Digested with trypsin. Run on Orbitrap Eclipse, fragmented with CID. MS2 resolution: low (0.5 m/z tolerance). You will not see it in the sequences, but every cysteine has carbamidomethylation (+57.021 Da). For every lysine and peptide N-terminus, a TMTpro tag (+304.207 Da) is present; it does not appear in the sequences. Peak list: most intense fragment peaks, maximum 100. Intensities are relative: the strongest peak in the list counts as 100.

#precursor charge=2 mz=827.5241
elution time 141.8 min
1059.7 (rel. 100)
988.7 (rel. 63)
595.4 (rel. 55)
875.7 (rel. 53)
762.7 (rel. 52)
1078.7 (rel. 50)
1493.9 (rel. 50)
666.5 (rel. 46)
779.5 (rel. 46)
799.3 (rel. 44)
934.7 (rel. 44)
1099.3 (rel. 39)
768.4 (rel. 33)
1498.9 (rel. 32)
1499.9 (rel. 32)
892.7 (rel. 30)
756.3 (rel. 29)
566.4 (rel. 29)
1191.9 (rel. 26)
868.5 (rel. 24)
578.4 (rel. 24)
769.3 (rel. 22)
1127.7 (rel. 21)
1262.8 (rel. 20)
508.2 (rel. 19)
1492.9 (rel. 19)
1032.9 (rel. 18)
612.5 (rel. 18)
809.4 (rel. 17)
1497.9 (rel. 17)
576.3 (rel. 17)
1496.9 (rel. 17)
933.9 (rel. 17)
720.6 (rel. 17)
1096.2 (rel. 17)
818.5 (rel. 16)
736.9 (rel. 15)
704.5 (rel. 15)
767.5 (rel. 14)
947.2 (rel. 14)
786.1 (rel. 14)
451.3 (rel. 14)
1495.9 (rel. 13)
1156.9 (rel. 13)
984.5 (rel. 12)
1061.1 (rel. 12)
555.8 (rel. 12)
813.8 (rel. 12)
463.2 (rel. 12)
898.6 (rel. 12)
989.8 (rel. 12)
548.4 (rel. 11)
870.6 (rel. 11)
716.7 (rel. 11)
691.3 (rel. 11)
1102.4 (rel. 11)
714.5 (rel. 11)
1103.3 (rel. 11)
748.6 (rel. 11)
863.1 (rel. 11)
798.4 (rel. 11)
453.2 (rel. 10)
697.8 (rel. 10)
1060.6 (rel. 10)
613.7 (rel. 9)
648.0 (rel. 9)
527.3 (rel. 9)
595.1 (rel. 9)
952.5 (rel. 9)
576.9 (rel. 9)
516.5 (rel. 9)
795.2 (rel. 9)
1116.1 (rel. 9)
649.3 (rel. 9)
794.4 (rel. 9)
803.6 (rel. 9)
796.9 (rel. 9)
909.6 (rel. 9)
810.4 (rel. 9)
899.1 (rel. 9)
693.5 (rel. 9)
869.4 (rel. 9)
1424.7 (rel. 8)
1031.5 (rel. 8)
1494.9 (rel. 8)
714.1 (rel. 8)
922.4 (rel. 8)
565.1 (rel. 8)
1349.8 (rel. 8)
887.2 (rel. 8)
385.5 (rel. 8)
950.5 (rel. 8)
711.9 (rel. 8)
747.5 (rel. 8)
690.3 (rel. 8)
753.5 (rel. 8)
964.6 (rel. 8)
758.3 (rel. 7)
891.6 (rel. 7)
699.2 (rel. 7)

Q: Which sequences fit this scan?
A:
#1 SALWLLAPPLLR (prob. 99%)

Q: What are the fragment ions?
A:
a3	548.4
b3	576.3
y5	595.4
y6	666.5
y7	779.5
b5	875.7
y8	892.7
b6	988.7
b6 iso1	989.8
b7	1059.7
b7 iso1	1060.6
y9	1078.7
b8	1156.9
y10	1191.9
y11	1262.8

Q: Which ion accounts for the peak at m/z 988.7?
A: That's b6 at m/z 988.7, in other words the first 6 residues (SALWLL), charge 1+.